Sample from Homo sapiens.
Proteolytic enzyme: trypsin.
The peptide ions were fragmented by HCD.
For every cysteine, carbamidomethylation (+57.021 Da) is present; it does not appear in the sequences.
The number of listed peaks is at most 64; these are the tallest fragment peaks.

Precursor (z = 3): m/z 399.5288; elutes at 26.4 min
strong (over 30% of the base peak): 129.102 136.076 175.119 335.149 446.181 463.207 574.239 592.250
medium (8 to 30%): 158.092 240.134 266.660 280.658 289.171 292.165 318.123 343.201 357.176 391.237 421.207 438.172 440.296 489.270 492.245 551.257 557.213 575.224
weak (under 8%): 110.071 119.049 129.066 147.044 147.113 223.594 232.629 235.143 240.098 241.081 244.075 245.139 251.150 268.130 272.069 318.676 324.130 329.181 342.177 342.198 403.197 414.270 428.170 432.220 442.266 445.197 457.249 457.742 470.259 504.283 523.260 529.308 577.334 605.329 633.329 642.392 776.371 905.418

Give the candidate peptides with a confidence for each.
#1 YKEALEQCR (firm, 99%)

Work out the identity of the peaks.
- 175.12: y1
- 335.15: y2
- 463.21: y3
- 592.25: y4
- 776.37: y6
- 905.42: y7
- 292.17: b2
- 421.21: b3
- 492.25: b4
- 605.33: b5
- 158.09: y1-NH3
- 318.12: y2-NH3
- 445.20: y3-H2O
- 446.18: y3-NH3
- 223.59: y3-NH3++
- 574.24: y4-H2O
- 575.22: y4-NH3
- 403.20: b3-H2O
- 577.33: a5
- 329.18: int. KEA
- 442.27: int. KEAL
- 136.08: Y immonium

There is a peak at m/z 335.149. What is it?
m/z 335.149 = y2; the last 2 residues (CR), charge 1+.

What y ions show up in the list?
y1, y2, y3, y4, y6 and y7.

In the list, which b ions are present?
b2, b3, b4 and b5.